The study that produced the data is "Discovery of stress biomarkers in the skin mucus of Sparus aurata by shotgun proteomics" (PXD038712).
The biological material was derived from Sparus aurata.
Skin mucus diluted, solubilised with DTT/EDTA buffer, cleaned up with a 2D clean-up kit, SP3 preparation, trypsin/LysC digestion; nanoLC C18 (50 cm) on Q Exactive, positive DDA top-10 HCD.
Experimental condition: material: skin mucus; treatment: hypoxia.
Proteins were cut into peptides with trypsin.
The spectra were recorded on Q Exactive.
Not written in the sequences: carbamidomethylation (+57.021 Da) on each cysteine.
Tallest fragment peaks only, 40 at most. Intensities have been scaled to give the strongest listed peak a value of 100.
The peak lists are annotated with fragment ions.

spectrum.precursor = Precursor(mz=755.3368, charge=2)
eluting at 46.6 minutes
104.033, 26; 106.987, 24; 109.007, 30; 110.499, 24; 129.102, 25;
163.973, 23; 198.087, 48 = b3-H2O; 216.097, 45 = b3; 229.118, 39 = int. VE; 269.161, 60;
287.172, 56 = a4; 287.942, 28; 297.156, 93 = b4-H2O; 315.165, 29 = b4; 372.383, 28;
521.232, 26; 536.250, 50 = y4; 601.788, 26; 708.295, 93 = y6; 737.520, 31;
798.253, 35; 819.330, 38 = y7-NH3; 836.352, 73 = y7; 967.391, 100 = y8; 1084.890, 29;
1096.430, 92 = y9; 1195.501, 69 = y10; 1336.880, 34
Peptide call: AGSVVEMQGDEMTR
Estimated confidence: firm
Close rivals: none close
Formula: C59H100N18O24S2; Bond coverage: 7 of 13; Measured neutral mass: 1508.659 Da; Order not shown by the fragments: A1-S3, G9-D10, E11-R14